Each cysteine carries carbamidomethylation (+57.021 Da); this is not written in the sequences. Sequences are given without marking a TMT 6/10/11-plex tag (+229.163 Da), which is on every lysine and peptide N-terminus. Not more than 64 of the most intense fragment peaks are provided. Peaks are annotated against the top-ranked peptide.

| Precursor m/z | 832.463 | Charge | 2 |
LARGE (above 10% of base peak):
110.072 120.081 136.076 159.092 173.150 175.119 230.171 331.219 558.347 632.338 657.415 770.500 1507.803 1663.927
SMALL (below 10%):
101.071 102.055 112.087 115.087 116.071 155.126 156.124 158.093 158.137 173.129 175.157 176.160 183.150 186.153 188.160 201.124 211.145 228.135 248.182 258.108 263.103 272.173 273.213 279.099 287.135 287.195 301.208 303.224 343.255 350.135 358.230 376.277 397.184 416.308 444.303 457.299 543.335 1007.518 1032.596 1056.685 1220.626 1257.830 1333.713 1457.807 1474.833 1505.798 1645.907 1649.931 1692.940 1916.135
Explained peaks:
imm. Q: 101.071
imm. E: 102.055
imm. R-NH3: 112.087
imm. F: 120.081
y1-NH3: 158.093
y1: 175.119
tag ion: 230.171
y2-NH3: 287.135
a1: 303.224
b1: 331.219
FDS internal: 350.135
a2: 416.308
b2: 444.303
b3: 558.347
y5: 632.338
b4: 657.415
b5: 770.500
y8: 1007.518
b7: 1032.596
y10: 1220.626
y11: 1333.713
p: 1663.927
Interpretation: TLNVLFDSLQER
Posterior probability: 0.99
Molecular formula: C71[13C]4H123N18[15N]O23 | Theoretical neutral mass: 1662.9144 Da | Matched intensity: 60% | Bond coverage: 7 of 11 | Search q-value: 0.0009 | Observed mass: 1662.911 Da

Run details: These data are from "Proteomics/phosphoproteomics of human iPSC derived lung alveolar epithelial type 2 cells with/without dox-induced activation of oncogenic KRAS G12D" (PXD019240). Species sampled: Homo sapiens. Sample conditions: strain: iPSC line with NKX2-1 GFP and SFTPC tdTomato reporters; material: iPSC-derived alveolar epithelial type 2 cells; genotype: doxycycline-inducible KRAS G12D in AAVS1; extract: whole proteome; tmt mix: doxycycline vs vehicle. Proteins were proteolysed with trypsin. Tandem mass spectra were obtained on Q Exactive HF-X. Fragment m/z values are singly charged equivalents where a charge could be assigned, and as recorded otherwise.